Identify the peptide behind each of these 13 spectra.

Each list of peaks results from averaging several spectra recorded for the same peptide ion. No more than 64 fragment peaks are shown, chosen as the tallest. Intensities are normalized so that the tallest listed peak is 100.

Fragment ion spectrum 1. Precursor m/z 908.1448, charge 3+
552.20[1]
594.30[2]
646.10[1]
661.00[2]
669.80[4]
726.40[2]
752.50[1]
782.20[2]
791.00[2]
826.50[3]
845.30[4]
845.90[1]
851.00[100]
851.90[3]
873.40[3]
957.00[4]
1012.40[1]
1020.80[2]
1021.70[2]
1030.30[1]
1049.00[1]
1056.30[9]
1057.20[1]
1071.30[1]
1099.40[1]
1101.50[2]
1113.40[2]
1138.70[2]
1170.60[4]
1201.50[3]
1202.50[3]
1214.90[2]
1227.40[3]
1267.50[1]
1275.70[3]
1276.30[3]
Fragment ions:
1201.50 y13
669.80 y14++
826.50 y17++
1020.80 y20++
1056.30 y21++
1170.60 y23++
1227.40 y24++
1275.70 y25++
851.00 y25+++
873.40 y10-NH3
661.00 y14-H2O++
Leading candidate: ATPNDIAQFLAEIHPDVVIFAAGAGGK (90%)
Modifications: none
Molecular formula: C124H192N32O37
Calculated monoisotopic mass: 2721.4126 Da
Stretches of unproven order: A1-T2, D5-I6, Q8-L10, A11-I13, P15-K27

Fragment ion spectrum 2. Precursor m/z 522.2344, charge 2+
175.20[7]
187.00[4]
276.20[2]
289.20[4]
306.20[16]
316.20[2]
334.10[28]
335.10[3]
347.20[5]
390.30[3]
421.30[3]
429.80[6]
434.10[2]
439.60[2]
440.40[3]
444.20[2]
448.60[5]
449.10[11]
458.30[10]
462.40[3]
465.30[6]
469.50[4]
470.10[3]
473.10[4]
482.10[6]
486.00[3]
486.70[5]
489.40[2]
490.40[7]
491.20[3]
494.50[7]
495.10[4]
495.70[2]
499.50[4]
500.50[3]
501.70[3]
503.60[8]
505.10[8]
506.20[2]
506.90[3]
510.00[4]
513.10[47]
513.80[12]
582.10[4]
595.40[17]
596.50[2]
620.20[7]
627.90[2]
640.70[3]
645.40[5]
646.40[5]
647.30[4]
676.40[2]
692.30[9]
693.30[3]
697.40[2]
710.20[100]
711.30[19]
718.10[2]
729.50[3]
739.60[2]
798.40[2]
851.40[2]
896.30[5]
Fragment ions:
175.20 y1
276.20 y2
347.20 y3
595.40 y5
710.20 y6
896.30 y7
334.10 b2
449.10 b3
692.30 y6-H2O
316.20 b2-H2O
851.40 b7-H2O
306.20 a2
421.30 a3
513.10 precursor-H2O++
596.50 y5 13C
711.30 y6 13C
Leading candidate: FWDTM[+15.9949]ATR (99%)
Modifications: oxidation on M5
Molecular formula: C46H66N12O14S
Calculated monoisotopic mass: 1042.4542 Da
Stretches of unproven order: T4-M5

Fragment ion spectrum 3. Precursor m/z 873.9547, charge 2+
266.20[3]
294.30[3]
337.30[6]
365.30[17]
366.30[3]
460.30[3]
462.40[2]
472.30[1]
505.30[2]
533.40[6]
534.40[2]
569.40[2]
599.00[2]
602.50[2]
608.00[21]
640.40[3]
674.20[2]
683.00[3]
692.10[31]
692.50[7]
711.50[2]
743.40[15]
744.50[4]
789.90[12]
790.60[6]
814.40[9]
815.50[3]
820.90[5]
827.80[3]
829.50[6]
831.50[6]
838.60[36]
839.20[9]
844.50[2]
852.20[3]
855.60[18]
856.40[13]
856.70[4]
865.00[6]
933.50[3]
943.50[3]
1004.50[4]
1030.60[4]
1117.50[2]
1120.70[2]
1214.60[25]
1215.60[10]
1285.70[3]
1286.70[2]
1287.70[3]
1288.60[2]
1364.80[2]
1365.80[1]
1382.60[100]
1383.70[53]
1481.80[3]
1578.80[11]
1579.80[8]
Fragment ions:
460.30 y4
743.40 y7
814.40 y8
943.50 y9
1030.60 y10
1117.50 y11
1214.60 y12
608.00 y12++
1285.70 y13
1382.60 y14
692.10 y14++
1481.80 y15
1578.80 y16
789.90 y16++
838.60 y17++
266.20 b3
365.30 b4
533.40 b6
933.50 b10
1004.50 b11
1287.70 b14
829.50 y17-H2O++
337.30 a4
505.30 a6
865.00 precursor-H2O++
366.30 b4 13C
534.40 b6 13C
744.50 y7 13C
815.50 y8 13C
1215.60 y12 13C
1286.70 y13 13C
1288.60 b14 13C
1383.70 y14 13C
1579.80 y16 13C
Leading candidate: APPVPAPSSEAPSVSTPR (99%)
Modifications: none
Molecular formula: C76H123N21O26
Calculated monoisotopic mass: 1745.8948 Da
Stretches of unproven order: P12-V14, S15-R18

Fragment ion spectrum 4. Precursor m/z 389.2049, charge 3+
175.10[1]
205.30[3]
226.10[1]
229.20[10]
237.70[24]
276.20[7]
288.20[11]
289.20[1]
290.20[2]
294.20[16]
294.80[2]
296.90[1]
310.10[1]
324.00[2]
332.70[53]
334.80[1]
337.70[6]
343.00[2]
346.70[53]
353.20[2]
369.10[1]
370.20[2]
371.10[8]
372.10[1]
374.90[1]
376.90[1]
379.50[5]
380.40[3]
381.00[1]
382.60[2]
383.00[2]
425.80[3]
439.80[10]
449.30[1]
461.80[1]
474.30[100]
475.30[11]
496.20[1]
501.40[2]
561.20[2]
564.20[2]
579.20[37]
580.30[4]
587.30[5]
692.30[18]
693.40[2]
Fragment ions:
288.20 y2
474.30 y3
237.70 y3++
587.30 y4
294.20 y4++
579.20 b5
290.20 b5++
692.30 b6
346.70 b6++
439.80 b7++
337.70 b6-H2O++
475.30 y3 13C
580.30 b5 13C
693.40 b6 13C
Leading candidate: DKDGYIWIR (99%)
Modifications: none
Molecular formula: C54H80N14O15
Calculated monoisotopic mass: 1164.5928 Da
Stretches of unproven order: D1-Y5, I8-R9

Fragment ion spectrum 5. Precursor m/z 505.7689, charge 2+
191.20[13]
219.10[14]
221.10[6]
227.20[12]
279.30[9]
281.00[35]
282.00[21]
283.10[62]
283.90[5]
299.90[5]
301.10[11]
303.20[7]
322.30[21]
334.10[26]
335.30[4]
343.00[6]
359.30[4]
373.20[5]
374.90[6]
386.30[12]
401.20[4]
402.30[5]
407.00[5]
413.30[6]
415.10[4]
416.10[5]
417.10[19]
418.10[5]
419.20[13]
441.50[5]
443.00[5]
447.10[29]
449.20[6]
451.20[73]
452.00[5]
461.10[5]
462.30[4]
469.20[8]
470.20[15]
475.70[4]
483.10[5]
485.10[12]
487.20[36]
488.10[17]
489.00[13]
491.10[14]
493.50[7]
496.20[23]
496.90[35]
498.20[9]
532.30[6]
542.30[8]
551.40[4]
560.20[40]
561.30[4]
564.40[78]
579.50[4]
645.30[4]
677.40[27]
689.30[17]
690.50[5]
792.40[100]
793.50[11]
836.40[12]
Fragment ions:
322.30 y2
451.20 y3
564.40 y4
283.10 y4++
677.40 y5
792.40 y6
470.20 y7++
219.10 b2
334.10 b3
447.10 b4
560.20 b5
689.30 b6
836.40 b7
542.30 b5-H2O
191.20 a2
419.20 a4
532.30 a5
496.90 precursor-H2O++
561.30 b5 13C
793.50 y6 13C
Leading candidate: AFDLLEFR (99%)
Modifications: none
Molecular formula: C48H71N11O13
Calculated monoisotopic mass: 1009.5233 Da
Stretches of unproven order: none

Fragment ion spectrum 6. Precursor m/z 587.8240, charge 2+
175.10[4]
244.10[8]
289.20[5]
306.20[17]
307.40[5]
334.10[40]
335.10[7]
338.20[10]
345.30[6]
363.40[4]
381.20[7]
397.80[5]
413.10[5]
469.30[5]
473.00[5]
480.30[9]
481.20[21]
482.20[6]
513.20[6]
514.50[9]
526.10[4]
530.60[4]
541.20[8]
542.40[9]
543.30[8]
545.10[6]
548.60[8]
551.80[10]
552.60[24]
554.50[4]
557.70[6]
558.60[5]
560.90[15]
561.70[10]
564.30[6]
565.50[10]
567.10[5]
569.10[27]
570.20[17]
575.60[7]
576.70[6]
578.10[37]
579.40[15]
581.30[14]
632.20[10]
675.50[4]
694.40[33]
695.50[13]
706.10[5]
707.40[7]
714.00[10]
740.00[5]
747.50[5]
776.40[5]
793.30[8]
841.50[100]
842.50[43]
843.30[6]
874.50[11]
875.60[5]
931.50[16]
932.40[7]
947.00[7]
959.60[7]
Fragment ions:
244.10 y2
381.20 y3
480.30 y4
581.30 y5
694.40 y6
841.50 y7
514.50 y8++
334.10 b2
481.20 b3
931.50 b7
564.30 y5-NH3
776.40 b6-H2O
306.20 a2
482.20 b3 13C
695.50 y6 13C
842.50 y7 13C
932.40 b7 13C
Leading candidate: FWFITVHPK (99%)
Modifications: none
Molecular formula: C61H83N13O11
Calculated monoisotopic mass: 1173.6335 Da
Stretches of unproven order: P8-K9

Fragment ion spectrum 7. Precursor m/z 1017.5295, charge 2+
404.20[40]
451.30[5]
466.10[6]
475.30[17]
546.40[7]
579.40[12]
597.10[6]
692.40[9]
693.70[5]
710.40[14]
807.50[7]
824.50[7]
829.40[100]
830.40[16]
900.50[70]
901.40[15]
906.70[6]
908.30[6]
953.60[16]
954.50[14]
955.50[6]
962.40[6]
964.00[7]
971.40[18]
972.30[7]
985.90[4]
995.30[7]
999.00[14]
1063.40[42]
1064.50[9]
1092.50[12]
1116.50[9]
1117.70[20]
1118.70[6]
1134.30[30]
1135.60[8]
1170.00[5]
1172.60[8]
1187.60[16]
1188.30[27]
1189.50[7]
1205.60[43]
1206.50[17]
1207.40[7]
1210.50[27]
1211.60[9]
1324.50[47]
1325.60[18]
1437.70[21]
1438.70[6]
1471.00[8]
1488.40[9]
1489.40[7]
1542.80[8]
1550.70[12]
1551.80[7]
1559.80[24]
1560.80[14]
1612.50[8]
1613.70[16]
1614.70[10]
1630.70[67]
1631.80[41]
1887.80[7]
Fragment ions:
404.20 y3
475.30 y4
546.40 y5
829.40 y7
900.50 y8
1063.40 y9
1210.50 y10
1324.50 y11
1437.70 y12
1550.70 y13
710.40 b6
824.50 b7
971.40 b8
1205.60 b10
1559.80 b13
1630.70 b14
1887.80 b16
466.10 b4-H2O
579.40 b5-H2O
692.40 b6-H2O
807.50 b7-NH3
1116.50 b9-H2O
1117.70 b9-NH3
1187.60 b10-H2O
1542.80 b13-NH3
1613.70 b14-NH3
830.40 y7 13C
901.40 y8 13C
972.30 b8 13C
1064.50 y9 13C
1118.70 b9-NH3 13C
1206.50 b10 13C
1211.60 y10 13C
1325.60 y11 13C
1438.70 y12 13C
1551.80 y13 13C
1560.80 b13 13C
1614.70 b14-NH3 13C
1631.80 b14 13C
Leading candidate: EQIILLNFYAPWAAPC[+57.0215]K (99%)
Modifications: carbamidomethylation on C16
Molecular formula: C97H144N22O24S
Calculated monoisotopic mass: 2033.0445 Da
Stretches of unproven order: E1-I4, P11-W12, P15-C16

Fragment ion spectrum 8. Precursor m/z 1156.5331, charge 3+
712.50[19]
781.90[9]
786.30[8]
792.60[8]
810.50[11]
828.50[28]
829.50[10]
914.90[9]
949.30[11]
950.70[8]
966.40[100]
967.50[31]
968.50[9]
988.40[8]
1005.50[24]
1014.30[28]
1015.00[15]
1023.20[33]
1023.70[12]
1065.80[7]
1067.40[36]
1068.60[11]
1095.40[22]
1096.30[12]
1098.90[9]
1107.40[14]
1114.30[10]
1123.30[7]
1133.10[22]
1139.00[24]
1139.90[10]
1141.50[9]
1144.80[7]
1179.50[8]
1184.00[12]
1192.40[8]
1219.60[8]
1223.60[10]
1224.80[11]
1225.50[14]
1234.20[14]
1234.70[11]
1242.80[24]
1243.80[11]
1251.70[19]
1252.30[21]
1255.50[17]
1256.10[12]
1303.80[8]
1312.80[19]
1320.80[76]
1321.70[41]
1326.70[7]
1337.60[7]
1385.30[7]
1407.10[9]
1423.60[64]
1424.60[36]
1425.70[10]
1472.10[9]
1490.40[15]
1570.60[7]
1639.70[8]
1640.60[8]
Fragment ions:
966.40 y8
1067.40 y9
1255.50 y11
1326.70 y12
1423.60 y13
1570.60 y14
786.30 y14++
914.90 y17++
1065.80 y20++
1123.30 y21++
1320.80 y26++
1472.10 y30++
828.50 b8
1095.40 b11
1223.60 b13
1337.60 b14
1639.70 b17
1023.20 b21++
1251.70 b26++
1234.70 y24-H2O++
1141.50 b24-H2O++
949.30 b20++ or y8-NH3
829.50 b8 13C
967.50 y8 13C
1068.60 y9 13C
1096.30 b11 13C
1640.60 b17 13C
Leading candidate: FQLHSSGAPGLGANSTNGSNFPASTTPSYENSNR (90%)
Modifications: none
Molecular formula: C146H219N45O54
Calculated monoisotopic mass: 3466.5774 Da
Stretches of unproven order: F1-H4, S5-A8, P9-L11, G12-A13, S15-N17, G18-N20, S24-T25, P27-R34

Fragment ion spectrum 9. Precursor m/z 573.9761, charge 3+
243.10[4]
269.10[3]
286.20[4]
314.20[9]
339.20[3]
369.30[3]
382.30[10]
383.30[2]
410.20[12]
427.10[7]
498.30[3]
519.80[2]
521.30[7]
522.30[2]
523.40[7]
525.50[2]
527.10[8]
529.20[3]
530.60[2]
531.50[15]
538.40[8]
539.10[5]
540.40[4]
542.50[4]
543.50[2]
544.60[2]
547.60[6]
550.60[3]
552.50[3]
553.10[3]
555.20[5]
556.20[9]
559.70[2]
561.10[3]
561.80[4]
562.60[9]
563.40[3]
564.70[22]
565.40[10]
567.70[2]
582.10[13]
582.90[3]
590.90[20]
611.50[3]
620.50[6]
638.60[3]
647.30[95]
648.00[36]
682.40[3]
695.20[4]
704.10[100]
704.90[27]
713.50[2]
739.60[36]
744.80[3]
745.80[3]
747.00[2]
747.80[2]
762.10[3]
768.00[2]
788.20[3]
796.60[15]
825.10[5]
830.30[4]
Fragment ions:
369.30 y3
498.30 y4
611.50 y5
682.40 y6
590.90 y10++
647.30 y11++
704.10 y12++
739.60 y13++
531.50 y14+++
243.10 b3
314.20 b4
540.40 b6
582.10 y10-H2O++
410.20 b5-NH3
796.60 y14++ or b8
Leading candidate: AGNALLQQELALEGHR (99%)
Modifications: none
Molecular formula: C73H122N24O24
Calculated monoisotopic mass: 1718.9064 Da
Stretches of unproven order: A1-G2, Q7-L10, G14-R16

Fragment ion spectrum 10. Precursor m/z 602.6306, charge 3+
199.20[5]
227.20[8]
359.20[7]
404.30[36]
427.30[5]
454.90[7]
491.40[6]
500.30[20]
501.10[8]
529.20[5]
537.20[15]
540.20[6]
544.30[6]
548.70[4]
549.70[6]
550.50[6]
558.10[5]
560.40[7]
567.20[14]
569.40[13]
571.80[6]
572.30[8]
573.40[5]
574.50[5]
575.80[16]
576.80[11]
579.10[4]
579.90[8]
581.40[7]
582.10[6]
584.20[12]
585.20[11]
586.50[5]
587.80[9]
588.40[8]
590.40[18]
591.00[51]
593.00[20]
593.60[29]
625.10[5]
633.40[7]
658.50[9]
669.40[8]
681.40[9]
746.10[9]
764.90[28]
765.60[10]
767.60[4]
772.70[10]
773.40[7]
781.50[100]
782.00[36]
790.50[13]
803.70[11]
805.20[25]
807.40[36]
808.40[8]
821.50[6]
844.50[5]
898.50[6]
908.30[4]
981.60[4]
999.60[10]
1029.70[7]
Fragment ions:
807.40 y6
404.30 y6++
908.30 y7
454.90 y7++
569.40 y9++
790.50 y13++
227.20 b2
427.30 b4
669.40 b6
898.50 b8
999.60 b9
500.30 b9++
681.40 y11-H2O++
781.50 y13-H2O++
981.60 b9-H2O
199.20 a2
808.40 y6 13C
Leading candidate: IIAELETQTPVC[+57.0215]M[+15.9949]ER (90%)
Modifications: carbamidomethylation on C12 and oxidation on M13
Molecular formula: C75H128N20O27S2
Calculated monoisotopic mass: 1804.8699 Da
Stretches of unproven order: A3-E4, L5-E6, T7-Q8, P10-R15

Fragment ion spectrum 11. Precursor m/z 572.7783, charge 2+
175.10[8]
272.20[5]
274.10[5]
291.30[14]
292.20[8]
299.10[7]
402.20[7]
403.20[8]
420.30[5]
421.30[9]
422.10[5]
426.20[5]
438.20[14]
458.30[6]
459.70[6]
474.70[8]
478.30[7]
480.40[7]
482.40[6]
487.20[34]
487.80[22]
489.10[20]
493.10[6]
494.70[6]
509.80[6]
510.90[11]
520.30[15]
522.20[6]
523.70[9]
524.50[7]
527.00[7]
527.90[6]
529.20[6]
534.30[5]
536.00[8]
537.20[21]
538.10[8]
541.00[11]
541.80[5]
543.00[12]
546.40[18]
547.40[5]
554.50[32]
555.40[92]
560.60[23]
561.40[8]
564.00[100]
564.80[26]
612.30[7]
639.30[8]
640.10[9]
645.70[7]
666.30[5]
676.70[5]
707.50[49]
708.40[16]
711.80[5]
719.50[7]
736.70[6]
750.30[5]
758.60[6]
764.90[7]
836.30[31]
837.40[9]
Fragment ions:
175.10 y1
402.20 y3
489.10 y4
707.50 y6
836.30 y7
487.20 y8++
438.20 b4
291.30 b3-H2O
421.30 b4-NH3
639.30 b6-NH3
564.00 precursor-H2O++
708.40 y6 13C
837.40 y7 13C
Leading candidate: GNHEFASINR (99%)
Modifications: none
Molecular formula: C48H73N17O16
Calculated monoisotopic mass: 1143.5421 Da
Stretches of unproven order: G1-N2, F5-A6, I8-N9

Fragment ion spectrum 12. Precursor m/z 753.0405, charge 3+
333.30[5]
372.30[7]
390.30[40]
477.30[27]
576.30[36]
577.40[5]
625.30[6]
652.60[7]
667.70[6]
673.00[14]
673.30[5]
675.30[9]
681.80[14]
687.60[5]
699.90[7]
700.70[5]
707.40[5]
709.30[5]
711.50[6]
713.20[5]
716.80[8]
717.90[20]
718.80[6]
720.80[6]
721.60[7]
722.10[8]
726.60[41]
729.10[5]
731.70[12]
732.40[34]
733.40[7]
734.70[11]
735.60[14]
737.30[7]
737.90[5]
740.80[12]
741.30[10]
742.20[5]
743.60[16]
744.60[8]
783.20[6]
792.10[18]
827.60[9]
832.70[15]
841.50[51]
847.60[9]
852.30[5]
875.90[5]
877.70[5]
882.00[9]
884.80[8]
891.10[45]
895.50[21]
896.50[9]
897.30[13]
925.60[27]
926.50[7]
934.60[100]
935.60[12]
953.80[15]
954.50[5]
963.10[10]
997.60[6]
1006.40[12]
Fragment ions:
333.30 y3
390.30 y4
477.30 y5
576.30 y6
675.30 y7
732.40 y8
895.50 y9
716.80 y14++
847.60 y16++
897.30 y17++
953.80 y18++
711.50 b6
625.30 b11++
681.80 b12++
792.10 b14++
841.50 b15++
891.10 b16++
934.60 b17++
963.10 b18++
1006.40 b19++
372.30 y4-H2O
673.00 b12-H2O++
882.00 b16-H2O++
925.60 b17-H2O++
577.40 y6 13C
733.40 y8 13C
896.50 y9 13C
Leading candidate: FGFIVM[+15.9949]DGHQTLYGVVSGSAR (99%)
Modifications: oxidation on M6
Molecular formula: C101H153N27O30S
Calculated monoisotopic mass: 2256.0997 Da
Stretches of unproven order: F1-F3, G8-T11, A20-R21

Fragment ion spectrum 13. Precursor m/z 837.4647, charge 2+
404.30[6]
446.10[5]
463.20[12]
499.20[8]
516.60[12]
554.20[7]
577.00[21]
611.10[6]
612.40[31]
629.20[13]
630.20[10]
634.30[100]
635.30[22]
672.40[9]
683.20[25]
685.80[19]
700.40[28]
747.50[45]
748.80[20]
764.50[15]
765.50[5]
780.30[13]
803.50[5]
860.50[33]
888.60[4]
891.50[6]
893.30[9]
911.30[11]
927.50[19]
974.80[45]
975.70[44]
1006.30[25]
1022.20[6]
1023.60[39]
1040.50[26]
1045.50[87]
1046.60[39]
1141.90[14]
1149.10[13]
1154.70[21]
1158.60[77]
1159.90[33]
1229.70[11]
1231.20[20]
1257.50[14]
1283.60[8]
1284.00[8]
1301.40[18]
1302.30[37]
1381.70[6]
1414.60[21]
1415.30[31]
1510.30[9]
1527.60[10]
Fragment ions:
634.30 y5
747.50 y6
860.50 y7
974.80 y8
1045.50 y9
1158.60 y10
1229.70 y11
780.30 y14++
629.20 b6
700.40 b7
927.50 b9
1040.50 b10
1154.70 b11
1301.40 b12
1414.60 b13
1527.60 b14
499.20 b5-NH3
611.10 b6-H2O
683.20 b7-NH3
1283.60 b12-H2O
635.30 y5 13C
1046.60 y9 13C
Leading candidate: DNQSALANLINFILK (99%)
Modifications: none
Molecular formula: C75H124N20O23
Calculated monoisotopic mass: 1672.9148 Da
Stretches of unproven order: N2-S4

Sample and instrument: The sample was taken from Schizosaccharomyces pombe. Fragmented using CID. Expect fragment mass errors of up to 0.5 m/z.